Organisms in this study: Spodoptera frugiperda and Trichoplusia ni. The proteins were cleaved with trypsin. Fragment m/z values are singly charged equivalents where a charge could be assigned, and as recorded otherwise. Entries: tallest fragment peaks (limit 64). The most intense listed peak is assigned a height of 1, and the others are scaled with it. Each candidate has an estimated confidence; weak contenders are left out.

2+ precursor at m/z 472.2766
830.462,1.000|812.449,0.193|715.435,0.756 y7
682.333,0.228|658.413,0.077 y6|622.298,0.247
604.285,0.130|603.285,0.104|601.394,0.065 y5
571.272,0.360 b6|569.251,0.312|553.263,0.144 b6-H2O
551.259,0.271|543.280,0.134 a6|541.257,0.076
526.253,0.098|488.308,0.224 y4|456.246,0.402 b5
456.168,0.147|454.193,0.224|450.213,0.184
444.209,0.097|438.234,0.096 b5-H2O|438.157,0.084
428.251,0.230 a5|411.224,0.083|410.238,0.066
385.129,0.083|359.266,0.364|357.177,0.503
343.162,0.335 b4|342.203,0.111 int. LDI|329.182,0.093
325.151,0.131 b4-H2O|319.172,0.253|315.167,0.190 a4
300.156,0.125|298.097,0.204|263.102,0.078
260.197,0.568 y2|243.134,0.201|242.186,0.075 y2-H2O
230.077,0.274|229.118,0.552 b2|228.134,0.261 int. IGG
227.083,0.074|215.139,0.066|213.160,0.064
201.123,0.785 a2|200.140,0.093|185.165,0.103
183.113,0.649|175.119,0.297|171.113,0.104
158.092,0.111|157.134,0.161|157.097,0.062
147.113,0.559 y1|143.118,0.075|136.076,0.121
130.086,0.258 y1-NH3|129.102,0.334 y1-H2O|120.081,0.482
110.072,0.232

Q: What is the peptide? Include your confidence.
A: DIGGLDILK
Confidence in the match: almost certain, 98%
Runners-up: n/a

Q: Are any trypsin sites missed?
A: None.